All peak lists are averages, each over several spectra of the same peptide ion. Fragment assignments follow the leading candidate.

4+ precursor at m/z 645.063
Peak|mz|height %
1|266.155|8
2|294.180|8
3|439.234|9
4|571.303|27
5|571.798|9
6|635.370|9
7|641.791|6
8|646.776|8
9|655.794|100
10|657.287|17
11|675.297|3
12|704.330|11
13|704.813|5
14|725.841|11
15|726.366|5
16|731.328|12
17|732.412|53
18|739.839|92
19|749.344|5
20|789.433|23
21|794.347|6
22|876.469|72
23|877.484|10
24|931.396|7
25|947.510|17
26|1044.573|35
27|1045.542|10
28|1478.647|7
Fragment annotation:
  294.180 y2
  635.370 y5
  732.412 y6
  789.433 y7
  876.469 y8
  947.510 y9
  1044.573 y10
  571.303 y11(2+)
  266.155 internal PAP
  439.234 internal PNQV
  571.798 y11(2+) 13C
  877.484 y8 13C
Putative IDs:
1. SWFGHHHHNQPAPPASGPNQVFK [90%]
Modified residues: none | Theoretical neutral mass: 2576.2210 Da | Share of listed intensity explained: 48% | Residues the ladder does not order: S1-A12, N19-V21, F22-K23

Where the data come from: The sample derives from Zea mays. Fragmentation = CID.